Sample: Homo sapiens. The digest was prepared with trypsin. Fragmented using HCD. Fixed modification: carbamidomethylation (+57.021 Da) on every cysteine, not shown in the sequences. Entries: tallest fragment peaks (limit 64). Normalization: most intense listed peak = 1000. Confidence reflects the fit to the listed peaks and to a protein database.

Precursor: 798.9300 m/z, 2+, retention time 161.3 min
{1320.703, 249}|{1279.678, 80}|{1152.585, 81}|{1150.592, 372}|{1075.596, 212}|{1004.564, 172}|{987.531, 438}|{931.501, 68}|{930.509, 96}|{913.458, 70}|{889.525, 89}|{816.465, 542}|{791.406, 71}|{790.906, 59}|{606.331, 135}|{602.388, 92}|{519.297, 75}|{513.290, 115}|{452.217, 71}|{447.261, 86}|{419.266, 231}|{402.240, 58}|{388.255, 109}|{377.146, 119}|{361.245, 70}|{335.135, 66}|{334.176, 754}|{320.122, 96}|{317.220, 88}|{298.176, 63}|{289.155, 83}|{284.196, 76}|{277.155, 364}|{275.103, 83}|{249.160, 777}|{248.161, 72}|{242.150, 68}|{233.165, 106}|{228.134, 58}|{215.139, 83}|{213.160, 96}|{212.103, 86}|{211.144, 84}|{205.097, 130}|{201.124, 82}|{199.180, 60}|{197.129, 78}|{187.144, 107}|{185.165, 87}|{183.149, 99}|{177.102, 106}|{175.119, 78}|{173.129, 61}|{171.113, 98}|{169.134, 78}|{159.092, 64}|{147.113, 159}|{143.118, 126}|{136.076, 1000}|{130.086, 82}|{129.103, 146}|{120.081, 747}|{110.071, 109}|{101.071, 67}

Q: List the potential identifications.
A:
1. YLGLYGNPLSMAGLK - firm

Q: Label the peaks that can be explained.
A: [(147.113, "y1"), (317.220, "y3"), (388.255, "y4"), (519.297, "y5"), (606.331, "y6"), (816.465, "y8"), (930.509, "y9"), (987.531, "y10"), (1150.592, "y11"), (1320.703, "y13"), (277.155, "b2"), (334.176, "b3"), (447.261, "b4"), (129.103, "y1-H2O"), (130.086, "y1-NH3"), (249.160, "a2"), (419.266, "a4"), (143.118, "int. LG-CO"), (171.113, "int. LG"), (173.129, "int. LS-CO"), (183.149, "int. PL-CO"), (201.124, "int. LS"), (211.144, "int. PL"), (212.103, "int. NP"), (242.150, "int. AGL"), (284.196, "int. LGL"), (298.176, "int. PLS"), (335.135, "int. YGN"), (136.076, "Imm-Y")]